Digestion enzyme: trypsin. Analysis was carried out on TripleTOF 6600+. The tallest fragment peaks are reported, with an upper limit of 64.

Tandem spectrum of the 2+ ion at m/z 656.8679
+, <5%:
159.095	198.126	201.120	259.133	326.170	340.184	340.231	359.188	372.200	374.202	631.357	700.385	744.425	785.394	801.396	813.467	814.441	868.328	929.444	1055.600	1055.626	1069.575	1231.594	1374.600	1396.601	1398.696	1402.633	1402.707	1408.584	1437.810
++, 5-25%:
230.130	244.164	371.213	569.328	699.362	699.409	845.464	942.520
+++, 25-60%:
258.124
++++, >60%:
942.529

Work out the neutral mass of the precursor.
Taking the proton mass 1.00728 off the m/z and then multiplying by 2 gives 1311.721 Da.

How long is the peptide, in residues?
The peptide has 11 residues.

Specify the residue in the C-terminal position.
K = lysine.

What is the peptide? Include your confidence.
WAIPYLPLDPK
Estimated confidence: 99%
Next best: -

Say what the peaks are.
[(244.164, "y2"), (359.188, "y3"), (569.328, "y5"), (845.464, "y7"), (942.529, "y8"), (1055.626, "y9"), (258.124, "b2"), (371.213, "b3"), (1069.575, "b9"), (230.130, "a2"), (326.170, "internal PLD")]

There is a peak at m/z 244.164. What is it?
Peak m/z 244.164 -> y2: the last 2 residues (PK), charge 1+.

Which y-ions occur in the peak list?
y2, y3, y5, y7, y8 and y9.

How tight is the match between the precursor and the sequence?
From the calculated m/z, 656.8686, an error of -1.1 ppm follows.